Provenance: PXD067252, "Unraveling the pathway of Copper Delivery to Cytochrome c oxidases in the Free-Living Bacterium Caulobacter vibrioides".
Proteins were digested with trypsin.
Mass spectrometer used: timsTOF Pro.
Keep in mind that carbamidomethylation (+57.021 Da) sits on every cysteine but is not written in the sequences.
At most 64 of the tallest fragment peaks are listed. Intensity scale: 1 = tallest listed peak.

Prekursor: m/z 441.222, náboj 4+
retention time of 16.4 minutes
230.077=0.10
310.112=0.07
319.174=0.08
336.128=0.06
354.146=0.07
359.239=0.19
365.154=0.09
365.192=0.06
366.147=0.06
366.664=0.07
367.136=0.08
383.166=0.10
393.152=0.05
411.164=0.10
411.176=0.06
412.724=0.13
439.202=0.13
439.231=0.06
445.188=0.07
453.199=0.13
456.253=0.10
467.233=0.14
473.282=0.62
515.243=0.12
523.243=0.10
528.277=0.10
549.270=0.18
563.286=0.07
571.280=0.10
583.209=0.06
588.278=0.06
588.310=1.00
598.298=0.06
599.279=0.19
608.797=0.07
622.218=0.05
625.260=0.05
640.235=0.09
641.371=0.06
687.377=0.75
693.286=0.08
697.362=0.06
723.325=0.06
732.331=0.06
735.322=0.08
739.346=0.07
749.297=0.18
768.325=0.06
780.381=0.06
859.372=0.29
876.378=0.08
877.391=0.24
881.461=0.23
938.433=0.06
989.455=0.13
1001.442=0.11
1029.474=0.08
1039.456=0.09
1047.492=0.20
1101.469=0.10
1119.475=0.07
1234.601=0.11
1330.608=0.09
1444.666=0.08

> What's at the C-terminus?
Arginine, i.e. R.

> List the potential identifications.
GLKNDHTDGHVDNLAR
Match probability: 99%
Alternatives: -

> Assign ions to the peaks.
588.310 -> y5; 687.377 -> y6; 473.282 -> y4; 881.461 -> y8; 359.239 -> y3; 549.270 -> y10^2+; 412.724 -> y7^2+; 1234.601 -> y11; 411.164 -> int. HTDG; 528.277 -> b5; 230.077 -> int. ND; 456.253 -> y4-NH3; 571.280 -> y5-NH3; 367.136 -> int. NDH; 310.112 -> int. DGH; 608.797 -> y11-H2O^2+; 732.331 -> y13^2+; 938.433 -> b9; 723.325 -> y13-H2O^2+